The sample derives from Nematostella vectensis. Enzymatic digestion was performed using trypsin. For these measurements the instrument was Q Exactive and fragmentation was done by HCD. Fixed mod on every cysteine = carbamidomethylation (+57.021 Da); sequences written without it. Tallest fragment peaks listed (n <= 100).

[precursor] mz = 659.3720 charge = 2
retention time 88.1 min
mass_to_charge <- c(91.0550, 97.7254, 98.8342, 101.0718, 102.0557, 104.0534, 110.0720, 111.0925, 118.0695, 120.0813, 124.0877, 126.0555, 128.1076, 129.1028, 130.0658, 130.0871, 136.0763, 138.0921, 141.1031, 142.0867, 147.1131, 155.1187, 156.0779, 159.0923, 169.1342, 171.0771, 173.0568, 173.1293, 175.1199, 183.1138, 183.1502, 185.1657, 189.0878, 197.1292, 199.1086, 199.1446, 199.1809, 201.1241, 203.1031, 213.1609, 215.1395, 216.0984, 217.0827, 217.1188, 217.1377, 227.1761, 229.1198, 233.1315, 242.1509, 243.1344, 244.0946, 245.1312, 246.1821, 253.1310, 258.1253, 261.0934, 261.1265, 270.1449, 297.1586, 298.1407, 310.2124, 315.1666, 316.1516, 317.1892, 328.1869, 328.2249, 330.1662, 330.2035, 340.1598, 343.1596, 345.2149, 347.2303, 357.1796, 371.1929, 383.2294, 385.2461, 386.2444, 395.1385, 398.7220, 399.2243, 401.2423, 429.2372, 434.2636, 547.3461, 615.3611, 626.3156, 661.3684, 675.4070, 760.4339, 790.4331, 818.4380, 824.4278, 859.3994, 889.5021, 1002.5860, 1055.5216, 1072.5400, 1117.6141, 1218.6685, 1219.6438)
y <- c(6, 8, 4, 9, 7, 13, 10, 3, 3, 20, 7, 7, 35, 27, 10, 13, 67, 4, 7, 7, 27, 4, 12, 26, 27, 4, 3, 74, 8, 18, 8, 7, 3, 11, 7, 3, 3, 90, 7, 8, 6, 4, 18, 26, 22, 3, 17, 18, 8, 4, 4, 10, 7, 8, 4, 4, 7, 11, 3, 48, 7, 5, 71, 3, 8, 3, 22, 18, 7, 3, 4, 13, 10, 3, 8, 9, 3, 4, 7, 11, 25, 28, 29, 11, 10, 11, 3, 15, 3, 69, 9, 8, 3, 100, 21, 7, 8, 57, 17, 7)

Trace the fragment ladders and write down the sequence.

Precursor (2+) at m/z 659.3720: neutral mass 1316.729 Da.

y ions: C-terminus first, starting mass water plus a proton (19.018):
y1 147.1131: +128.0953 = K
y2 246.1821: +99.0690 = V
y3 347.2303: +101.0482 = T
y4 434.2636: +87.0333 = S
y5 547.3461: +113.0825 = L/I
y6 675.4070: +128.0609 = Q
y7 790.4331: +115.0261 = D
y8 889.5021: +99.0690 = V
y9 1002.5860: +113.0839 = L/I
y10 1117.6141: +115.0281 = D
y11 1218.6685: +101.0544 = T
Subtracting the last y ion from MH+: 99.07 = V

b ions in order from the N-terminus, measured from a proton (1.007):
b2 201.1241: +200.1168 = possibly L/I + S, or T + V
b3 316.1516: +115.0275 = D
b4 429.2372: +113.0856 = L/I

Matched peptide: VTDIVDQISTVK. Calculated mass: 1316.719 Da. The ladders do not distinguish L from I.

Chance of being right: 0.99
Annotated peaks: immonium Q 101.0718 | y1-H2O 129.1028 | y1-NH3 130.0871 | y1 147.1131 | int. ST-H2O 171.0771 | a2 173.1293 | b2-H2O 183.1138 | int. IV-CO 185.1657 | int. ST 189.0878 | b2 201.1241 | int. IV 213.1609 | int. DQ-CO 216.0984 | int. TD 217.0827 | int. DI 229.1198 | int. QI 242.1509 | int. DQ 244.0946 | y2 246.1821 | b3-H2O 298.1407 | b3 316.1516 | int. DIV 328.1869 | int. TDI 330.1662 | y3-NH3 330.2035 | int. VDQ 343.1596 | y3 347.2303 | int. DQI 357.1796 | a4 401.2423 | b4 429.2372 | y4 434.2636 | y5 547.3461 | y6 675.4070 | y7 790.4331 | y8 889.5021 | y9 1002.5860 | b10-NH3 1055.5216 | y10 1117.6141 | y11 1218.6685